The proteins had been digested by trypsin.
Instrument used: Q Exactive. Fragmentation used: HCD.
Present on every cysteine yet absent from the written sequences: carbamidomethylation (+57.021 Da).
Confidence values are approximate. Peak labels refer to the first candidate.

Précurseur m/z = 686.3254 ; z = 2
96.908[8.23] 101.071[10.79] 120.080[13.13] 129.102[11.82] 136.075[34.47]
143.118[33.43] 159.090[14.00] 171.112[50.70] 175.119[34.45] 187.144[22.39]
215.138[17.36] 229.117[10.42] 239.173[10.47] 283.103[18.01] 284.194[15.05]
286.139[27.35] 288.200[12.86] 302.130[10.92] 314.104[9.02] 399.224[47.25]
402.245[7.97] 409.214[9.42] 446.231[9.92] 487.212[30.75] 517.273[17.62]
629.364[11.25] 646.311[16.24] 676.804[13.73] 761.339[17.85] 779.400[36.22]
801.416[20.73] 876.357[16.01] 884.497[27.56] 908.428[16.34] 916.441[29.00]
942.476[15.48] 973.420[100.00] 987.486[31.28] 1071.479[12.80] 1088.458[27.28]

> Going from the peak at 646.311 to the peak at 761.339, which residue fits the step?
Gap 115.028: aspartate (D), residue mass 115.027.

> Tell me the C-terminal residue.
It is glutamate (E).

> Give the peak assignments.
973.420 -> y9; 171.112 -> b2; 399.224 -> b4; 143.118 -> a2; 487.212 -> y9²⁺; 286.139 -> GID internal; 1088.458 -> y10; 761.339 -> y7; 517.273 -> y5; 646.311 -> y6; 876.357 -> y8; 284.194 -> b3; 229.117 -> ID internal; 446.231 -> y4

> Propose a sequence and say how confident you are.
LGIDPDDEAAARE, 0.99

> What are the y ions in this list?
y4, y5, y6, y7, y8, y9 and y10.

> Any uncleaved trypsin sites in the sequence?
Total missed: 1 (after R12).

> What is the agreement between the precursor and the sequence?
theoretical_mz=686.3230; error=+3.5 ppm.

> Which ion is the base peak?
That's y9 at m/z 973.420, in other words the last 9 residues (PDDEAAARE), charge 1+.